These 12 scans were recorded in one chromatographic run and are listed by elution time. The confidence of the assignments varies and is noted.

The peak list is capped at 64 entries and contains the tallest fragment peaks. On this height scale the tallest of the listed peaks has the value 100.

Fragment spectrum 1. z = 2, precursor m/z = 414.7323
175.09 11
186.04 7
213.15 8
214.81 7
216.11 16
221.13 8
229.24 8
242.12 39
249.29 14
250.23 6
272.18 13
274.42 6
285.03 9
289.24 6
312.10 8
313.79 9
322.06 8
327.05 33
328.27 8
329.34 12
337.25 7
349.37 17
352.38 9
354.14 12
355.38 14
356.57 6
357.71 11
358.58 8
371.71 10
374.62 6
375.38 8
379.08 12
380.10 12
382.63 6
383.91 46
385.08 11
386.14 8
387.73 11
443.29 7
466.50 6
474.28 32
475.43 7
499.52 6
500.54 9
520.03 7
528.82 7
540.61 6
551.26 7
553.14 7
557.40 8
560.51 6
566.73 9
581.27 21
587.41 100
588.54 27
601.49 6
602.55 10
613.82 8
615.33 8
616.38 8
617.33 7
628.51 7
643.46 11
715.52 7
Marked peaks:
y(1) +R: 175.09
y(2) +P: 272.18
b(4): 443.29
b(5) +N: 557.40
Possible peptides:
#1 IETVNPR: tentative, 40%
#2 IGASIDPR: speculative, 15%
Different peptides fit this precursor.
Neutral mass: 827.450 Da

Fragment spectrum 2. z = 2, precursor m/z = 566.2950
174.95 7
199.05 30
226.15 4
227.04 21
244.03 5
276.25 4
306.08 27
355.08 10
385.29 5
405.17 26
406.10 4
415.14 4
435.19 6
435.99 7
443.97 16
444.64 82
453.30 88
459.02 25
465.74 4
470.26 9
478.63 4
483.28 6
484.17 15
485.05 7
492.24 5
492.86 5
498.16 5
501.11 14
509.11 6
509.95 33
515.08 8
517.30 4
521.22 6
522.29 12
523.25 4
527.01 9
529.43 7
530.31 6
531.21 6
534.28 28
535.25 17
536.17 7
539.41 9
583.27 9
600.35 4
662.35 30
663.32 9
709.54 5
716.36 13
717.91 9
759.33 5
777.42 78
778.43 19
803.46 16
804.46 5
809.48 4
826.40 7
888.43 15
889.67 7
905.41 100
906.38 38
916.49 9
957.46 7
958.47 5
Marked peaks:
y(1) +R: 174.95
y(2) +M: 306.08
y(3) +V: 405.17
y(4) +E: 534.28
y(5) +Q: 662.35
y(6) +D: 777.42
y(7) +Q: 905.41
y(7)++: 453.30
y(8)++ +L: 509.95
b(2) +LL: 227.04
b(3) +Q: 355.08
b(4) +D: 470.26
b(7) +QEV: 826.40
b(8) +M: 957.46
y(4)-NH3: 517.30
y(6)-H2O: 759.33
y(7)-NH3: 888.43
b(7)-NH3: 809.48
a(2): 199.05
y(3) 13C: 406.10
y(5) 13C: 663.32
y(6) 13C: 778.43
y(7) 13C: 906.38
b(8) 13C: 958.47
Possible peptides:
#1 LLQDQEVMR: firm, 99%
Precursor error: +0.0 ppm | Neutral mass: 1130.575 Da

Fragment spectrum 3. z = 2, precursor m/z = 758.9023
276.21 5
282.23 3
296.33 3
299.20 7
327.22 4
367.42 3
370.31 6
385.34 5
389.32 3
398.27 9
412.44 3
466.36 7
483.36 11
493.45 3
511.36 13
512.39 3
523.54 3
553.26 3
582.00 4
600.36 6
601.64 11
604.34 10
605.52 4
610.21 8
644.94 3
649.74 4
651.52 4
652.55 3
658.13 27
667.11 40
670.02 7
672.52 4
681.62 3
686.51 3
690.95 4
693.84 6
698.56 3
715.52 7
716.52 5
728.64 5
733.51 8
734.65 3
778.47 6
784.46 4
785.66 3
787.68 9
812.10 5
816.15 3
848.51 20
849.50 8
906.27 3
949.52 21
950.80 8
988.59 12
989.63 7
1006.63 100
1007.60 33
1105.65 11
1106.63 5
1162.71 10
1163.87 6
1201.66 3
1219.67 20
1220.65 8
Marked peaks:
y(2) +TR: 276.21
y(3) +L: 389.32
y(5) +NT: 604.34
y(6) +E: 733.51
y(7) +D: 848.51
y(8) +T: 949.52
y(9) +G: 1006.63
y(10) +V: 1105.65
y(11) +G: 1162.71
y(11)++: 582.00
y(12) +G: 1219.67
y(13)++ +L: 667.11
b(5): 412.44
b(6) +V: 511.36
b(9) +GTD: 784.46
y(6)-H2O: 715.52
y(9)-H2O: 988.59
y(12)-H2O: 1201.66
y(12)-H2O++: 601.64
y(13)-H2O++: 658.13
b(6)-H2O: 493.45
b(8)-H2O: 651.52
a(6): 483.36
b(6) 13C: 512.39
y(5) 13C: 605.52
y(6) 13C: 734.65
y(7) 13C: 849.50
y(9) 13C: 1007.60
y(10) 13C: 1106.63
y(11) 13C: 1163.87
y(12) 13C: 1220.65
Possible peptides:
#1 LALGGVGTDENTLTR: firm, 99%
Precursor error: +0.5 ppm | Neutral mass: 1515.790 Da

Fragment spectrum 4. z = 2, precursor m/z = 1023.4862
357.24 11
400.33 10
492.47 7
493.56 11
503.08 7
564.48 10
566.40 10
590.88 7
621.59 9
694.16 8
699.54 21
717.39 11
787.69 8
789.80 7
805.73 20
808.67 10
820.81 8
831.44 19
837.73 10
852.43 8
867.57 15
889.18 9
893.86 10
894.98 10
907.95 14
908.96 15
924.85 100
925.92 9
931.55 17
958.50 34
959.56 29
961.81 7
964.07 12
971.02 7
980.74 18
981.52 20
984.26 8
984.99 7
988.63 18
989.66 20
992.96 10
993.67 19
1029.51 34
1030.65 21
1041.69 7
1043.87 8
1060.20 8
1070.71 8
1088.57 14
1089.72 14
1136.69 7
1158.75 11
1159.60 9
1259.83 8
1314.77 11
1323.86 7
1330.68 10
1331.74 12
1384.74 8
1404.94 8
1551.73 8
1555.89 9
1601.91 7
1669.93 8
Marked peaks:
y(4): 492.47
y(9): 958.50
y(10) +A: 1029.51
y(11) +E: 1158.75
y(12) +T: 1259.83
y(13) +A: 1330.68
b(11): 1088.57
b(14) +PQA: 1384.74
y(10) 13C: 1030.65
y(11) 13C: 1159.60
Possible peptides:
#1 [Acetyl]-SSSDPSLATEAPQAAVTSER: good, 90%
Precursor error: +1.4 ppm | Neutral mass: 2044.958 Da

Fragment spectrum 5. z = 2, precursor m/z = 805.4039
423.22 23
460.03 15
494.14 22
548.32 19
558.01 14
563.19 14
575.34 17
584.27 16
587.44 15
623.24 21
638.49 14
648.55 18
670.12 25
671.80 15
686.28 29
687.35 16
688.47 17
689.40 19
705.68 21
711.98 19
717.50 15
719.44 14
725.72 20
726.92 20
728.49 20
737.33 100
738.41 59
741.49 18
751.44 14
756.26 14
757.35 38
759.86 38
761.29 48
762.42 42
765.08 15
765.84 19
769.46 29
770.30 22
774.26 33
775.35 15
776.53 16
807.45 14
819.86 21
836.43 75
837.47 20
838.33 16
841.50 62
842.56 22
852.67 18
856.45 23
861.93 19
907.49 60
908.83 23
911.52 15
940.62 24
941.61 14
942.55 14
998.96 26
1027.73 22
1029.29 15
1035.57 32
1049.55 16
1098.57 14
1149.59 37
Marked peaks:
y(3) +TFR: 423.22
y(4) +A: 494.14
y(5) +E: 623.24
y(6) +N: 737.33
y(7) +V: 836.43
y(8) +A: 907.49
y(9) +Q: 1035.57
y(10) +N: 1149.59
b(7): 774.26
b(6)-NH3: 686.28
b(7)-H2O: 756.26
b(7)-NH3: 757.35
b(8)-NH3: 856.45
b(10)-H2O: 1098.57
b(5) or y(10)++: 575.34
b(6)-NH3 13C: 687.35
y(6) 13C: 738.41
b(7) 13C: 775.35
y(7) 13C: 837.47
Possible peptides:
#1 FALENQAVNEATFR: firm, 99%
Precursor error: +2.3 ppm | Neutral mass: 1608.793 Da

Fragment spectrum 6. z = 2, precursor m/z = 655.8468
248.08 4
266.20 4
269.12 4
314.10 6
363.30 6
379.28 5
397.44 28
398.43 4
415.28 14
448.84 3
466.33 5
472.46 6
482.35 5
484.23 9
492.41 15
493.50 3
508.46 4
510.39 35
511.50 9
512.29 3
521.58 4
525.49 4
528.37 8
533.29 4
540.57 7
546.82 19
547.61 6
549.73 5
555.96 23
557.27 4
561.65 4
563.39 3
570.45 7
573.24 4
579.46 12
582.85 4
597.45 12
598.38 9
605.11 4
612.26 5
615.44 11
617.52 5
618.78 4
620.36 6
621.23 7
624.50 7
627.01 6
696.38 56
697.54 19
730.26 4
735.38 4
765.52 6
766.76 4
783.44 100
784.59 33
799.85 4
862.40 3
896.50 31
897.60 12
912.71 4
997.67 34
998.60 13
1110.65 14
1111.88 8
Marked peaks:
y(2) +TK: 248.08
y(3) +D: 363.30
y(6) +GEF: 696.38
y(7) +S: 783.44
y(8) +I: 896.50
y(8)++: 448.84
y(9) +T: 997.67
y(10) +L: 1110.65
y(10)++: 555.96
b(4): 415.28
b(5) +I: 528.37
b(6) +S: 615.44
y(10)-H2O++: 546.82
b(4)-H2O: 397.44
b(6)-H2O: 597.45
y(4) or b(5)-H2O: 510.39
b(4)-H2O 13C: 398.43
y(6) 13C: 697.54
y(7) 13C: 784.59
y(8) 13C: 897.60
y(9) 13C: 998.60
Possible peptides:
#1 SLLTISGEFDTK: firm, 99%
Precursor error: +1.9 ppm | Neutral mass: 1309.679 Da

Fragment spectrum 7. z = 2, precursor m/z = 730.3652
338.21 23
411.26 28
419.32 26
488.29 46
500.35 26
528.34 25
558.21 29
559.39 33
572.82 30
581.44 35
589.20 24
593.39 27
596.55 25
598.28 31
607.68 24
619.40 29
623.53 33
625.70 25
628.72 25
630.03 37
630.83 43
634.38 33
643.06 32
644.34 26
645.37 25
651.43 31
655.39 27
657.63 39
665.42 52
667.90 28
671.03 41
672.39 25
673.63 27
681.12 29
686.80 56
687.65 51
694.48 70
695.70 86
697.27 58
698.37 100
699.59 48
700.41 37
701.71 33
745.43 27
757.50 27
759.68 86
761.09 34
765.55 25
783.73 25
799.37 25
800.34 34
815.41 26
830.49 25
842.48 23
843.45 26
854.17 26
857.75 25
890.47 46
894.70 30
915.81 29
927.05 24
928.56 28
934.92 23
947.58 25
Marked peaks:
y(6): 488.29
y(7) +A: 559.39
y(9) +EA: 759.68
y(10) +M: 890.47
b(7): 830.49
Possible peptides:
#1 LIDDLMEAAGAGAGR: good, 90%
Precursor error: +1.5 ppm | From protein: Glycosyltransferase (CAMPLR22A2D_LOCUS559, A0A7H4LBH9) | Neutral mass: 1458.716 Da

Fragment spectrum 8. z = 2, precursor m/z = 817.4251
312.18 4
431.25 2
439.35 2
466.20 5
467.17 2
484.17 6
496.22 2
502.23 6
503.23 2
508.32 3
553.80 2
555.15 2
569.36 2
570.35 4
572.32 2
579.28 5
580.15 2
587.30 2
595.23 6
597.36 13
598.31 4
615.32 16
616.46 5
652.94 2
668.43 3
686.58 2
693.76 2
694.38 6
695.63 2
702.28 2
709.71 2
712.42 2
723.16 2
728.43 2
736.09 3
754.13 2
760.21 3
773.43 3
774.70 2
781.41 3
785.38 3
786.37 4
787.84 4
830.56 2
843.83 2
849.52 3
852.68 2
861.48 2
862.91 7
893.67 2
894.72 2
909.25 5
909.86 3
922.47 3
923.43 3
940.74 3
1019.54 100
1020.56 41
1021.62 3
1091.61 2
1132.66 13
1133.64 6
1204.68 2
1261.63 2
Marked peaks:
y(3) +QYR: 466.20
y(4) +E: 595.23
y(8): 1019.54
y(9) +I: 1132.66
b(5): 502.23
b(6) +I: 615.32
b(7) +P: 712.42
b(5)-H2O: 484.17
b(6)-H2O: 597.36
a(6): 587.30
y(3) 13C: 467.17
b(5) 13C: 503.23
b(6) 13C: 616.46
y(8) 13C: 1020.56
y(9) 13C: 1133.64
Possible peptides:
#1 LATSEIPDIVEQYR: firm, 99%
Precursor error: -0.2 ppm | Neutral mass: 1632.836 Da

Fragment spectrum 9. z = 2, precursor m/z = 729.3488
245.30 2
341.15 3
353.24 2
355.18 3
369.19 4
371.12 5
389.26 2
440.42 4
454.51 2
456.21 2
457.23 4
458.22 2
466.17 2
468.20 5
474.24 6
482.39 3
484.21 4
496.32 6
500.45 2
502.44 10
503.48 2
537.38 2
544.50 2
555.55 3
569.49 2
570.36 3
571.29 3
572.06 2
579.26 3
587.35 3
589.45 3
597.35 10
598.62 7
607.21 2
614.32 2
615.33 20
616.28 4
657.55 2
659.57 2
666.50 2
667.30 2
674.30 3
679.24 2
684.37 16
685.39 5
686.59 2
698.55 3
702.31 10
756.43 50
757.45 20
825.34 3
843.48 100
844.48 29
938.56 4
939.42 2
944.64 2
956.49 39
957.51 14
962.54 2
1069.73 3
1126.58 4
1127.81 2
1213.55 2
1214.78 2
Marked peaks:
y(4): 496.32
y(6) +PY: 756.43
y(7) +S: 843.48
y(8) +L: 956.49
y(9) +L: 1069.73
y(10) +G: 1126.58
b(4): 389.26
b(5) +L: 502.44
b(6) +L: 615.33
b(7) +S: 702.31
b(9) +PY: 962.54
y(7)-H2O: 825.34
y(8)-H2O: 938.56
b(4)-H2O: 371.12
b(5)-H2O: 484.21
b(6)-H2O: 597.35
b(7)-H2O: 684.37
a(5): 474.24
a(6): 587.35
b(5) 13C: 503.48
b(6) 13C: 616.28
b(7)-H2O 13C: 685.39
y(6) 13C: 757.45
y(7) 13C: 844.48
y(8) 13C: 957.51
Possible peptides:
#1 DESGLLSPYSFSR: firm, 99%
Precursor error: -0.3 ppm | From protein: cinnamyl-alcohol dehydrogenase (LOC123111911, A0A3B6LM09) | Neutral mass: 1456.683 Da

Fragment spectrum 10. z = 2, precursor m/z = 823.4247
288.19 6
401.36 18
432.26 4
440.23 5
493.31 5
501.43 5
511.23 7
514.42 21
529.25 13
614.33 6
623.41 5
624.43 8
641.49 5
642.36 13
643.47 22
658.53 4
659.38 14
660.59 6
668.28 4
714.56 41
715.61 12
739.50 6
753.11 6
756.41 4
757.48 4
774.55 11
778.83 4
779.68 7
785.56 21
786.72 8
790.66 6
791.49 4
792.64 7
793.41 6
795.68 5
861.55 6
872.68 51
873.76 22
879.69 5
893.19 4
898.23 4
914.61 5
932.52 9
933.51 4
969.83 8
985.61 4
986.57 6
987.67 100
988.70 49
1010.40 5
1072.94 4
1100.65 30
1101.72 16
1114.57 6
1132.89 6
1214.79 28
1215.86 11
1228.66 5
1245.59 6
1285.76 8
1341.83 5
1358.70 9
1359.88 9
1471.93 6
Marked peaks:
y(2) +LR: 288.19
y(3) +L: 401.36
y(4) +L: 514.42
y(5) +E: 643.47
y(6) +A: 714.56
y(7) +A: 785.56
y(8) +S: 872.68
y(9) +D: 987.67
y(10) +L: 1100.65
y(11) +N: 1214.79
y(12) +A: 1285.76
b(5): 432.26
b(7) +NL: 659.38
b(8) +D: 774.55
b(9) +S: 861.55
b(10) +A: 932.52
b(13) +AEL: 1245.59
b(14) +L: 1358.70
b(15) +L: 1471.93
b(6)-NH3: 529.25
b(7)-H2O: 641.49
b(7)-NH3: 642.36
b(8)-H2O: 756.41
b(11)-H2O: 985.61
b(11)-NH3: 986.57
b(12)-H2O: 1114.57
b(13)-NH3: 1228.66
b(14)-NH3: 1341.83
y(6) 13C: 715.61
y(7) 13C: 786.72
y(8) 13C: 873.76
b(10) 13C: 933.51
y(9) 13C: 988.70
y(10) 13C: 1101.72
y(11) 13C: 1215.86
b(14) 13C: 1359.88
Possible peptides:
#1 ASDSANLDSAAELLLR: firm, 99%
Precursor error: +1.8 ppm | Neutral mass: 1644.835 Da

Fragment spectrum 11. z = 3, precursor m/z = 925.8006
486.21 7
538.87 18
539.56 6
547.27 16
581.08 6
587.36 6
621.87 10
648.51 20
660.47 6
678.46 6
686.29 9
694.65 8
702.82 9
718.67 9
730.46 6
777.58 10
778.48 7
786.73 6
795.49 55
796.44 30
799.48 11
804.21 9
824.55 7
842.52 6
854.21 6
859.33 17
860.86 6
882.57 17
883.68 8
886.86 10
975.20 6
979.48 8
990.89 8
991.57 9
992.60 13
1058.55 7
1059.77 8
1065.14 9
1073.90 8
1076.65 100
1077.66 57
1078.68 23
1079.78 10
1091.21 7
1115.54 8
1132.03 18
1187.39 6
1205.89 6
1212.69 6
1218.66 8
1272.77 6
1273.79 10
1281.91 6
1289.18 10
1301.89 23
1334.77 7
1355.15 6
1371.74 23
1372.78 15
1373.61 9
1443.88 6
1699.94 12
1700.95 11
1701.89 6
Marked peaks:
y(5): 547.27
y(6) +T: 648.51
y(7) +F: 795.49
y(9) +AI: 979.48
y(10) +P: 1076.65
y(10)++: 538.87
y(13)++ +AEQ: 702.82
y(21)++: 1132.03
b(12): 1272.77
b(13) +V: 1371.74
b(13)++: 686.29
b(16) +AEQ: 1699.94
b(21)++: 1115.54
b(23)++ +GS: 1187.39
y(10)-H2O: 1058.55
y(7) 13C: 796.44
y(10) 13C: 1077.66
b(13) 13C: 1372.78
b(16) 13C: 1700.95
Possible peptides:
#1 SLPTDPTTTNMLVAEQPAIFTGSEVR: good, 90%
Precursor error: +0.1 ppm | Neutral mass: 2774.380 Da

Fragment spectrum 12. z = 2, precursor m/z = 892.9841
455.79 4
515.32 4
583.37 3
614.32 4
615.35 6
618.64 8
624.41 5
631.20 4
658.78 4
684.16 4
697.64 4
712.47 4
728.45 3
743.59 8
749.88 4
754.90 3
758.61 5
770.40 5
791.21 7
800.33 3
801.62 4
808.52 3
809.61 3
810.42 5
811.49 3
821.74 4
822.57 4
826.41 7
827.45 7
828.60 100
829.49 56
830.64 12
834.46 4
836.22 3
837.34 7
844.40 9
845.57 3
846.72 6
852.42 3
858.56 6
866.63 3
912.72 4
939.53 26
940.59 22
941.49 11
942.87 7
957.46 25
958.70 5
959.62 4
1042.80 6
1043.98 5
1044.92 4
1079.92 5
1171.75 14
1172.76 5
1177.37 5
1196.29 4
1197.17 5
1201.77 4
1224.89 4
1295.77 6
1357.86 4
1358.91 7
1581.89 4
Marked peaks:
y(8): 828.60
y(10) +TI: 1042.80
y(11) +E: 1171.75
y(12) +W: 1357.86
b(5): 614.32
b(6) +E: 743.59
b(7) +T: 844.40
b(8) +I: 957.46
b(11) +PLG: 1224.89
b(14) +PFL: 1581.89
b(7)-H2O: 826.41
b(7)-NH3: 827.45
b(8)-H2O: 939.53
y(8) 13C: 829.49
b(7) 13C: 845.57
y(11) 13C: 1172.76
Possible peptides:
#1 DIQAWETIPLGPFLGK: firm, 99%
Precursor error: +1.6 ppm | Neutral mass: 1783.954 Da

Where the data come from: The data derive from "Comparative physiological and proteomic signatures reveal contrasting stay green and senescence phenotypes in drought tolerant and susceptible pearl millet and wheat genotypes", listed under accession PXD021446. Species in the dataset: Triticum aestivum and [Pennisetum] glaucum subsp. monodii. Sample conditions: extract: total protein, SDS-PAGE pre-fractionated, in-gel tryptic digest. The digesting enzyme was trypsin. The instrument in this experiment was LTQ Orbitrap Elite; ions were fragmented by CID. The fragment scans are low resolution (about ±0.5 m/z).